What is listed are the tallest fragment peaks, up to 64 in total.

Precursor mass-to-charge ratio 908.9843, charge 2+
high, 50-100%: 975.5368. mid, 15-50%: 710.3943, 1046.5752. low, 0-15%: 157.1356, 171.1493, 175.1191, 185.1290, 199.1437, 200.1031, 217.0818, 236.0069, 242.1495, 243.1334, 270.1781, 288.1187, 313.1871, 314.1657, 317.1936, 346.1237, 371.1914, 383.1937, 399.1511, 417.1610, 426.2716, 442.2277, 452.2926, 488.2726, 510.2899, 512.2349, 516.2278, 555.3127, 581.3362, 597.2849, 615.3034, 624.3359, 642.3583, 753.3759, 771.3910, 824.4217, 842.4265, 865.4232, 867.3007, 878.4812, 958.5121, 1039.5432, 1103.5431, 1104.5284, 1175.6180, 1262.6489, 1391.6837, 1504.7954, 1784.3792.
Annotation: {"157.14": "a2", "175.12": "y1", "185.13": "b2", "200.10": "int AQ", "217.08": "int ES", "242.15": "int QL", "243.13": "int LE", "288.12": "int SEA", "313.19": "b3", "317.19": "y3", "346.12": "int ESE", "371.19": "int QLE", "417.16": "int ESEA", "426.27": "b4", "442.23": "int AQLE", "488.27": "y11^2+", "555.31": "b5", "624.34": "b6-H2O", "710.39": "y8", "753.38": "b7-H2O", "771.39": "b7", "824.42": "b8-H2O", "842.43": "b8", "878.48": "y10", "958.51": "y11-NH3", "975.54": "y11", "1046.58": "y12", "1175.62": "y13", "1262.65": "y14", "1391.68": "y15"}
Proposed peptides:
1) LAQLESEAPPAPGPAAAAR - high
Modifications: none; Chemical formula: C79H129N23O26; Theoretical neutral mass: 1815.9479 Da; Error: +3.4 ppm; Cleavages seen: 11 of 18; Organism: Myxococcus xanthus; Neutral mass: 1815.954 Da

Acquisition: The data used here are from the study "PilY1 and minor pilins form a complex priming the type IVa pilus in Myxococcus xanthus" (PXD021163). Sample origin: Myxococcus xanthus DK 1622. Conditions of this sample: strain: DK1622 derivative. Proteolytic enzyme: trypsin. MS/MS acquired on Q Exactive.